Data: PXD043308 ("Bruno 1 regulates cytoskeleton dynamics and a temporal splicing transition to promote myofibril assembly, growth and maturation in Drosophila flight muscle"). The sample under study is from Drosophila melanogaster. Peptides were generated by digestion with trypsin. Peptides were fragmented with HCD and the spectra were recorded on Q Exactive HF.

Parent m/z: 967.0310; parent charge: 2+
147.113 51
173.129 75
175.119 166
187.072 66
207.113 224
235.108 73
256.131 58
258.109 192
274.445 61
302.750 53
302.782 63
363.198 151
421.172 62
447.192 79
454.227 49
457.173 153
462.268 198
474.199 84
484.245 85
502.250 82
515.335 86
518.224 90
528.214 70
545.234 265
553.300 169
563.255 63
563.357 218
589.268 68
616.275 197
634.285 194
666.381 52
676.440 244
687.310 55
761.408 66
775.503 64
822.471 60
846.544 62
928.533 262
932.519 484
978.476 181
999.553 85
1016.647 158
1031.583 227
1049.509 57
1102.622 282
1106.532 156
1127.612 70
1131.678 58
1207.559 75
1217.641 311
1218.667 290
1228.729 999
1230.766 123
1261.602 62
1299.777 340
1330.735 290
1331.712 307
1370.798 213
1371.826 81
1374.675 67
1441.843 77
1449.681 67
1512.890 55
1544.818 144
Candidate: SFGEAAAAPDGLAVLGVFLK
Confidence: very strong, 99%
Modified residues: none
Precursor mass error: +6.1 ppm
Cleavages seen: 13 of 19
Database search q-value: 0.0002
Source protein: Carbonic anhydrase (CAH1, Q9V396)
Residues: 131-150
Organism: Drosophila melanogaster
Order taken from the database: S1-F2, G3-E4, G11-L12, G16-L19
Annotation: y1 147.11, a2 207.11, b2 235.11, internal GEA 258.11, b4 421.17, internal PDGLA 454.23, b5-H2O 474.20, b6-H2O 545.23, internal PDGLAV 553.30, b6 563.26, y5 563.36, b7-H2O 616.28, b7 634.29, y6 676.44, b8-H2O 687.31, y7 775.50, y8 846.54, y10 1016.65, y11 1131.68, y12 1228.73, y13 1299.78, y14 1370.80, y15 1441.84, y16 1512.89